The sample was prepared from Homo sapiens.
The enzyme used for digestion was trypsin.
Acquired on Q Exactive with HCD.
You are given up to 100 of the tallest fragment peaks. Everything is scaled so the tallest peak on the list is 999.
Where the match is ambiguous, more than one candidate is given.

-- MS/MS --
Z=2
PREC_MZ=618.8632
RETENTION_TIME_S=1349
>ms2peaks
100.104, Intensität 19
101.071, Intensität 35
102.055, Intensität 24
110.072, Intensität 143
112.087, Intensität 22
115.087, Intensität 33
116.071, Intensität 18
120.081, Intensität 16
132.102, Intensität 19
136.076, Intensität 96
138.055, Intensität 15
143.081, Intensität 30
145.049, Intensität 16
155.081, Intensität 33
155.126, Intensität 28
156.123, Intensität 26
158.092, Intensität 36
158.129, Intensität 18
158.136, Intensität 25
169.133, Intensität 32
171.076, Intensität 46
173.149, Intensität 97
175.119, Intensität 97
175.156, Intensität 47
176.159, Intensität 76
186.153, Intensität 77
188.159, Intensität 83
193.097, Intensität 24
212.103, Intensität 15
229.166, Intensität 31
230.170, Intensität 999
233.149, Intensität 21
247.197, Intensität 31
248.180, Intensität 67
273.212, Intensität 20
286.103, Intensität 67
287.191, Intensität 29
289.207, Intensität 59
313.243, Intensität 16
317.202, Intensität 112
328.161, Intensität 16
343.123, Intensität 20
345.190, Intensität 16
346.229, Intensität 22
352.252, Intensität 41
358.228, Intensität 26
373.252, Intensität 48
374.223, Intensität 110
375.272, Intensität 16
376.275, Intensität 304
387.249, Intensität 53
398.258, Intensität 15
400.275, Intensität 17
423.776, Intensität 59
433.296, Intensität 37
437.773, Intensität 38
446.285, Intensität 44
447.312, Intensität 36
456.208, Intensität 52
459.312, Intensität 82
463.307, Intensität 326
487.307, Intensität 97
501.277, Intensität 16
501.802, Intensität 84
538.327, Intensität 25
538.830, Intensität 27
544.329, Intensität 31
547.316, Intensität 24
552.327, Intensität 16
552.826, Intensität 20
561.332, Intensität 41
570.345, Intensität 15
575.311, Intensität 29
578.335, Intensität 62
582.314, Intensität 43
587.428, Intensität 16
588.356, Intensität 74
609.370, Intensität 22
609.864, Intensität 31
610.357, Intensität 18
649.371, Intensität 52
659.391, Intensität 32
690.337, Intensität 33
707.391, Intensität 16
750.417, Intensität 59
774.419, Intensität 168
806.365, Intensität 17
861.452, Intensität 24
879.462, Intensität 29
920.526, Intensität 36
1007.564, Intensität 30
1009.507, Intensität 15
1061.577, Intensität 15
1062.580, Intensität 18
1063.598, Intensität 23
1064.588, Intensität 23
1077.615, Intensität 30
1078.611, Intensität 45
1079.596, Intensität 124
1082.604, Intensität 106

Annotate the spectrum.
376.275 is y1 +K(+229.16), 463.307 is y2 +S, 578.335 is y3 +D, 649.371 is y4 +A, 750.417 is y5 +T, 920.526 is y7 +GL, 317.202 is b1 +(+229.16)-S, 374.223 is b2 +G, 487.307 is b3 +L, 588.356 is b4 +T, 659.391 is b5 +A, 774.419 is b6 +D, 861.452 is b7 +S, 446.285 is y2-NH3, 570.345 is b4-H2O, 289.207 is a1, 346.229 is a2, 459.312 is a3, 609.864 is precursor-H2O(2+), 230.170 is cleaved tag

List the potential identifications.
(+229.16)-SGLTADSK(+229.16) - almost certain, 99%

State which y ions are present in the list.
y1, y2, y3, y4, y5 and y7.

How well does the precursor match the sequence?
The deviation from the calculated m/z of 618.8636 is -0.7 ppm.

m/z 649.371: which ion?
Peak at m/z 649.371, assigned y4: the last 4 residues (ADSK), charge 1+.

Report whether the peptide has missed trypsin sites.
None.